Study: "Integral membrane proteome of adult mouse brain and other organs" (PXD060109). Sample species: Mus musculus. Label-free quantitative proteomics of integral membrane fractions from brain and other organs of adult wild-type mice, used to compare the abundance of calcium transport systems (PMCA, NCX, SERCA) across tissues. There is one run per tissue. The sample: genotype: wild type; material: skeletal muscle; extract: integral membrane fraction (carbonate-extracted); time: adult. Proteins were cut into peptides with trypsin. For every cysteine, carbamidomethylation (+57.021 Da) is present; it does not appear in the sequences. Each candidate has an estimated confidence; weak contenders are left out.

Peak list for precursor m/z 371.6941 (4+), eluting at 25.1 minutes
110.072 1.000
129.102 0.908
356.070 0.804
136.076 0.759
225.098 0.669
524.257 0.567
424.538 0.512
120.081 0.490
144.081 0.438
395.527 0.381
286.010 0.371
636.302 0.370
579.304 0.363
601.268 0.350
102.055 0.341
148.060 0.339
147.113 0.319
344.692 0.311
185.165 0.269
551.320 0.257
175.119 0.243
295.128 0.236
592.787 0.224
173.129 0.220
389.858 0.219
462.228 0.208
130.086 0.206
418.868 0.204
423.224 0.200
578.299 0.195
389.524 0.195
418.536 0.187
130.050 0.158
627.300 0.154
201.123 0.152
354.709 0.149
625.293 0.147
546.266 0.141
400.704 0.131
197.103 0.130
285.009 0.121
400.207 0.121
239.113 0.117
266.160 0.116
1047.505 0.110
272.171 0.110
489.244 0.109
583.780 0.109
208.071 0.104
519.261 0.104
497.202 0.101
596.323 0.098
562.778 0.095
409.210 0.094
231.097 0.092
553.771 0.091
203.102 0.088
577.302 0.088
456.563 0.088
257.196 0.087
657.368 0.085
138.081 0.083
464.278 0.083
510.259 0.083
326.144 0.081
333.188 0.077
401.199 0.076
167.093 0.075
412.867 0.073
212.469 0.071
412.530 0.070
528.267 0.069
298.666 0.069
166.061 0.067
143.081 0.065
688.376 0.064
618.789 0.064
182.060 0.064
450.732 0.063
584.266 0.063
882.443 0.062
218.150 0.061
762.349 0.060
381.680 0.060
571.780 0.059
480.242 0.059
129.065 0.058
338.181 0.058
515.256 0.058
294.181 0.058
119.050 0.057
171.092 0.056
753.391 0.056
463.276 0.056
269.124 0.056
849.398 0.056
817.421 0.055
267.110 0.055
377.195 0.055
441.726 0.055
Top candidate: VLSHTEEHKKFE (confidence 99%)
Calculated monoisotopic mass: 1482.7467 Da; Precursor mass error: +0.4 ppm; Intensity explained: 38%; Backbone bonds with an ion: 10 of 11; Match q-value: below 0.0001; Protein: Very-long-chain (3R)-3-hydroxyacyl-CoA dehydratase 2 (Hacd2, Q9D3B1); Protein positions: 243-254; Taxon: Mus musculus; Neutral mass: 1482.747 Da; Order taken from the database: T5-E6
Peak labels:
102.055	imm. E
110.072	imm. H
120.081	imm. F
130.050	y_1-H2O
148.060	y_1
185.165	a_2
295.128	y_2
326.144	internal-SHT
338.181	internal-LSH
344.692	y_5(2+)
395.527	y_9(3+)
400.207	y_6-H2O(2+)
400.704	y_6-NH3(2+)
409.210	y_6(2+)
423.224	y_3
424.538	y_10(3+)
462.228	y_11(3+)
515.256	y_8-H2O(2+)
524.257	y_8(2+)
551.320	y_4
583.780	y_9-H2O(2+)
592.787	y_9(2+)
627.300	y_10-H2O(2+)
636.302	y_10(2+)
688.376	y_5
817.421	y_6
1047.505	y_8